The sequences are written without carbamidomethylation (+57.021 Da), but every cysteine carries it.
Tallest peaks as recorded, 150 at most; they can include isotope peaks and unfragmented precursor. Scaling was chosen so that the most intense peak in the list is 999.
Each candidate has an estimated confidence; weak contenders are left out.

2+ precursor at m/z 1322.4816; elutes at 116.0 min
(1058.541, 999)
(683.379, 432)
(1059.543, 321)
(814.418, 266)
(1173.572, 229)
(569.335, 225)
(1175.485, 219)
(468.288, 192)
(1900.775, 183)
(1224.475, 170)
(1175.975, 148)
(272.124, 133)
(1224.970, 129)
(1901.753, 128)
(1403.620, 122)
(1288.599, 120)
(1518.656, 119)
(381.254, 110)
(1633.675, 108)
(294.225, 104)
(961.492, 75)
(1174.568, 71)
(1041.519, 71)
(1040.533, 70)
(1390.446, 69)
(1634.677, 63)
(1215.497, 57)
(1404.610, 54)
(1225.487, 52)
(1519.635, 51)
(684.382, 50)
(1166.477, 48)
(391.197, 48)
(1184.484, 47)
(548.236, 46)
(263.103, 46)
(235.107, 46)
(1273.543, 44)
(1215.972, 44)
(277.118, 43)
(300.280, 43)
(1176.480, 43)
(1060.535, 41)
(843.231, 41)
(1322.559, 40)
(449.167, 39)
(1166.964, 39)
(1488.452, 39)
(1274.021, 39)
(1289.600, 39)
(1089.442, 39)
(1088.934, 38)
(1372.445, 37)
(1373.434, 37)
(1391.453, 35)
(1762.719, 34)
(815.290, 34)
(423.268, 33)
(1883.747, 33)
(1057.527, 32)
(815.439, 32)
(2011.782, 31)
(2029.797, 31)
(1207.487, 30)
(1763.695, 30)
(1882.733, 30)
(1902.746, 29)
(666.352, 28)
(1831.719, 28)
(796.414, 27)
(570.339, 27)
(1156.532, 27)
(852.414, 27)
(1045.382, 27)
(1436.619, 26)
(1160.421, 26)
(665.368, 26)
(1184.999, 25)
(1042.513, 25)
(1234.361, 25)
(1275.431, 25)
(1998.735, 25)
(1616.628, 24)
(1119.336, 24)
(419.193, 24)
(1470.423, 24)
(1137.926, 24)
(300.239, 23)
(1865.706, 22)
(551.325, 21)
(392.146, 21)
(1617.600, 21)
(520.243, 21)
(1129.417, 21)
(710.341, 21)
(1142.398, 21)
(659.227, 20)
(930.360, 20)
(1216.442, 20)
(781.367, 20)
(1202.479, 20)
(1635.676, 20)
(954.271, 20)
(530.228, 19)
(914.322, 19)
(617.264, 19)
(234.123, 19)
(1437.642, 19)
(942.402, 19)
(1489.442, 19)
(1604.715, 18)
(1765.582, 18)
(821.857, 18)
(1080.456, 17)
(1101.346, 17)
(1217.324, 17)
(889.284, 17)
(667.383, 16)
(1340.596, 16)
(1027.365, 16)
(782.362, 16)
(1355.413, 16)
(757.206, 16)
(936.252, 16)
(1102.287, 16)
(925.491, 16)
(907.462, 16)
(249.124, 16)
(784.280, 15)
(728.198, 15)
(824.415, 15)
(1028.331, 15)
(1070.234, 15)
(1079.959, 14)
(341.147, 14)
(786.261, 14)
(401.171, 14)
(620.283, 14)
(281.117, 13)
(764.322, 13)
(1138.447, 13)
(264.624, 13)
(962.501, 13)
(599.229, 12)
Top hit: GVDFES(ph)S(ph)EDDDDDPFMNTSSLR(+6)
Confidence in the match: 0.90
Not ruled out: none
Mods: phosphorylation on S6, phosphorylation on S7 and a heavy SILAC label on R22; Error: +5.5 ppm; Bonds covered: 17 of 21; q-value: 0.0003; Protein: Double-strand break repair protein MRE11 (MRE11, P49959); Location: 683-704; Measured neutral mass: 2642.949 Da
Assignments: 1058.541 = y9, 683.379 = y6, 1059.543 = y9 iso1, 814.418 = y7, 1173.572 = y10, 569.335 = y5, 468.288 = y4, 272.124 = b3, 1403.620 = y12, 1288.599 = y11, 1518.656 = y13, 381.254 = y3, 1633.675 = y14, 294.225 = y2, 961.492 = y8, 1174.568 = y10 iso1, 1041.519 = y9-NH3, 1040.533 = y9-H2O, 1634.677 = y14 iso1, 684.382 = y6 iso1, 391.197 = a4, 548.236 = b5, 263.103 = internal DF, 235.107 = internal DF-CO, 277.118 = internal FE, 1289.600 = y11 iso1, 1762.719 = y15, 666.352 = y6-NH3, 796.414 = y7-H2O, 570.339 = y5 iso1, 1156.532 = y10-NH3, 665.368 = y6-H2O, 1998.735 = y17-H3PO4, 419.193 = b4, 1137.926 = y19-H3PO4++, 551.325 = y5-H2O, 392.146 = internal DFE, 520.243 = a5, 1635.676 = y14 iso2, 530.228 = b5-H2O, 617.264 = b6-H3PO4, 249.124 = internal FE-CO, 1028.331 = b9-H3PO4, 962.501 = y8 iso1

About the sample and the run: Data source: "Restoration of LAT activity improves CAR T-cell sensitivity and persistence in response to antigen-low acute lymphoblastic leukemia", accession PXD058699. The sample was taken from Homo sapiens. Sample details: strain: Jurkat (CD22BBz CAR clone) co-incubated with NALM6; material: cells; time: 15 min co-incubation; extract: phosphopeptides (TiO2 and Fe-NTA enrichment); fraction: high pH fraction 5. The digesting enzyme was trypsin. The mass spectrometer used was Q Exactive HF-X, with HCD as the fragmentation method.